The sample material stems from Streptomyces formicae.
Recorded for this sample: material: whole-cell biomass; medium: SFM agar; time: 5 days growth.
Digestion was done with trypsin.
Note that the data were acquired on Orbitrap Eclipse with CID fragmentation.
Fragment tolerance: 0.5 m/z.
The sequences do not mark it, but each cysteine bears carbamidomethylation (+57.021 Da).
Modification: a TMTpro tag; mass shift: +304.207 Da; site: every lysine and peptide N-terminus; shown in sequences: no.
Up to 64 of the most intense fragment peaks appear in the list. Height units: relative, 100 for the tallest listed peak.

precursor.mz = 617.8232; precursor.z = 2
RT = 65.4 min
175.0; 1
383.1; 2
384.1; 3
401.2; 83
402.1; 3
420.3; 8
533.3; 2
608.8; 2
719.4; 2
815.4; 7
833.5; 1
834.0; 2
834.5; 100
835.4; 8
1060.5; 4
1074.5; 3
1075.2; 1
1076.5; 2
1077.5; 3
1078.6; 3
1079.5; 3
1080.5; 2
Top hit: DLWDPER
Conf.: 99%
Formula: C49[13C]7H84N12[15N]2O17; Monoisotopic mass: 1233.6314 Da; Species: Streptomyces formicae; Observed mass: 1233.632 Da
Ion assignments:
175.0; 1 [y1]
383.1; 2 [y3-H2O]
384.1; 3 [y3-NH3]
401.2; 83 [y3]
402.1; 3 [y3 iso1]
420.3; 8 [b1]
533.3; 2 [b2]
608.8; 2 [unassigned]
719.4; 2 [b3]
815.4; 7 [y6]
833.5; 1 [unassigned]
834.0; 2 [unassigned]
834.5; 100 [b4]
835.4; 8 [b4 iso1]
1060.5; 4 [b6]
1074.5; 3 [unassigned]
1075.2; 1 [unassigned]
1076.5; 2 [unassigned]
1077.5; 3 [unassigned]
1078.6; 3 [unassigned]
1079.5; 3 [unassigned]
1080.5; 2 [unassigned]